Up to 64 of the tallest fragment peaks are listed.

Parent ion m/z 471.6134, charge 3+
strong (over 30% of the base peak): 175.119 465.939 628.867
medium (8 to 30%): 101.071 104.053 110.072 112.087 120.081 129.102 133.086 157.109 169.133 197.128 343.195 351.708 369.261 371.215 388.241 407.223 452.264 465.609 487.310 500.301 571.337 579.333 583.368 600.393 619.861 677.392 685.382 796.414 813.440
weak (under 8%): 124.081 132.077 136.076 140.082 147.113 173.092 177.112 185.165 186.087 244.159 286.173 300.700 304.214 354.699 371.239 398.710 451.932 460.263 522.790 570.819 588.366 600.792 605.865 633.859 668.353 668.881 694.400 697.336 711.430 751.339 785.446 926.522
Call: RVLMANQLVGRR (very strong, 99%)
Theoretical neutral mass: 1411.8194 Da
Precursor mass error: -0.7 ppm
Matched intensity: 76%
Protein's organism: Cupriavidus necator
Order not fixed by the main ion series: G10-R11
Peak labels: 175.119: y1, 388.241: y3, 487.310: y4, 244.159: y4(2+), 600.393: y5, 300.700: y5(2+), 522.790: y9(2+), 579.333: y10(2+), 628.867: y11(2+), 369.261: b3, 500.301: b4, 571.337: b5, 286.173: b5(2+), 685.382: b6, 343.195: b6(2+), 813.440: b7, 407.223: b7(2+), 926.522: b8, 619.861: b11(2+), 157.109: y1-H2O, 371.215: y3-NH3, 583.368: y5-NH3, 711.430: y6-NH3, 570.819: y10-NH3(2+), 120.081: b2-NH3(2+), 668.353: b6-NH3, 796.414: b7-NH3, 398.710: b7-NH3(2+), 785.446: a7, 465.609: parent-H2O(3+), 465.939: parent-NH3(3+), 186.087: int AN, 101.071: imm(Q), 104.053: imm(M), 112.087: imm(R-NH3)

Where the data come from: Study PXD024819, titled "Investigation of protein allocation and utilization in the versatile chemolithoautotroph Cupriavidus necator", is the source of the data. Sample source (organism): Cupriavidus necator H16. Experimental condition: strain: H16 (DSM 428); genome: GCA_000009285.2; material: whole cells; setting: chemostat steady state; medium: minimal medium, ammonium limitation (fructose carbon source); dilution rate: 0.20 per hour. Proteolytic enzyme: trypsin. Instrument: Q Exactive HF (fragmentation by HCD).